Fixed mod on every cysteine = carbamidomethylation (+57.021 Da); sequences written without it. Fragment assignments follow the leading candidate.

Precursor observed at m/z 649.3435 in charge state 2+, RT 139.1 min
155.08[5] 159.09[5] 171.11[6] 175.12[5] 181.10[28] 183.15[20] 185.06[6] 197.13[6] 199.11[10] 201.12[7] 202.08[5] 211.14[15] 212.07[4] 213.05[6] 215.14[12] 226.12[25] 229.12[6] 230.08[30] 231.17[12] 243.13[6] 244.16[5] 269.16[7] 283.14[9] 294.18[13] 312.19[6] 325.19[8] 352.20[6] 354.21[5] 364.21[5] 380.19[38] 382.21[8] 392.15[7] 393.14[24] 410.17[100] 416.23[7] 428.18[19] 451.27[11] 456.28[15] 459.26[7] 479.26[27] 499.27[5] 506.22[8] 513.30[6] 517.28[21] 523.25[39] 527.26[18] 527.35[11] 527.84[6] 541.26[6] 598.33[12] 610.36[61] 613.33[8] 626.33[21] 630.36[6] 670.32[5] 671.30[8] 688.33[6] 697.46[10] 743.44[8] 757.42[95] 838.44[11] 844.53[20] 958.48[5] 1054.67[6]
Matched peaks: int. PG at 155.08, int. PT-CO at 171.11, int. PT-H2O at 181.10, int. TI-H2O at 197.13, int. PT at 199.11, a2 at 202.08, b2-H2O at 212.07, b2-NH3 at 213.05, int. TI at 215.14, int. PQ at 226.12, b2 at 230.08, y2 at 231.17, int. GPQ at 283.14, int. PTI-H2O at 294.18, int. PTI at 312.19, int. PQV at 325.19, int. PGPQ at 380.19, int. GPQV at 382.21, b4-H2O at 410.17, b4 at 428.18, y4 at 456.28, int. PTIF at 459.26, int. PGPQV at 479.26, y5 at 513.30, b5-H2O at 523.25, b5 at 541.26, y6 at 610.36, int. PTIFPG at 613.33, b6-H2O at 670.32, b6-NH3 at 671.30, b6 at 688.33, y7 at 757.42
Sequence: DNPTIFPGPQVL
Confidence: confident
Modifications: none
Formula: C60H92N14O18
Calculated monoisotopic mass: 1296.6714 Da
Mass error: +0.8 ppm
Matched intensity: 67%
Bond coverage: 7 of 11
Observed mass: 1296.672 Da
Termini: one end was not made by the enzyme
Order taken from the database: D1-N2, P3-T4, P9-Q10, V11-L12

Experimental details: Sample source (organism): Aquifex aeolicus. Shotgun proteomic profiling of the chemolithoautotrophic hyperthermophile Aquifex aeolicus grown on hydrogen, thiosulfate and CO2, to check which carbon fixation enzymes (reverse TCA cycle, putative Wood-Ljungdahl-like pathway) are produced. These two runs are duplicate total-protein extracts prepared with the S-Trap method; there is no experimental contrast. Experimental condition: strain: VF5; material: cells; medium: SME mineral medium with thiosulfate under H2/CO2; time: late exponential phase; extract: total protein extract (5% SDS), S-Trap digestion. Protease used: trypsin. Recorded with HCD fragmentation (instrument: Q Exactive).